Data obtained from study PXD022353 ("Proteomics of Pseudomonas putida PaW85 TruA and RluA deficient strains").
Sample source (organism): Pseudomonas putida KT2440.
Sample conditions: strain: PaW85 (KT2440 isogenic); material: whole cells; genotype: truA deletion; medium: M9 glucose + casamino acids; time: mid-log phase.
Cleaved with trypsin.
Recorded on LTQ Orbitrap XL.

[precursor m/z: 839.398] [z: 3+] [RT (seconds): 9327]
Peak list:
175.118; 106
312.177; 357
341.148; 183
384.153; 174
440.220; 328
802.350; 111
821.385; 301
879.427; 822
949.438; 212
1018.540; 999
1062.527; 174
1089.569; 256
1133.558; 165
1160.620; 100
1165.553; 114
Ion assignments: y4 at 440.220 | y8 at 879.427 | y11 +GTQ at 1165.553 | b8 at 949.438 | b9 +L at 1062.527 | b10 +A at 1133.558
Best hit: TNRDTDVFLASMGTQPDQVVQGH - probable
Formula: C105H166N32O38S
Monoisotopic mass: 2515.1762 Da
Explained intensity: 41%
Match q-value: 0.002
Source protein: DNA topology modulation kinase FlaR (PP_2995, Q88IK4)
Protein's organism: Pseudomonas putida
Observed mass: 2515.172 Da
Residues the ladder does not order: T1-F8, S11-M12, G13-Q15, P16-V19, V20-H23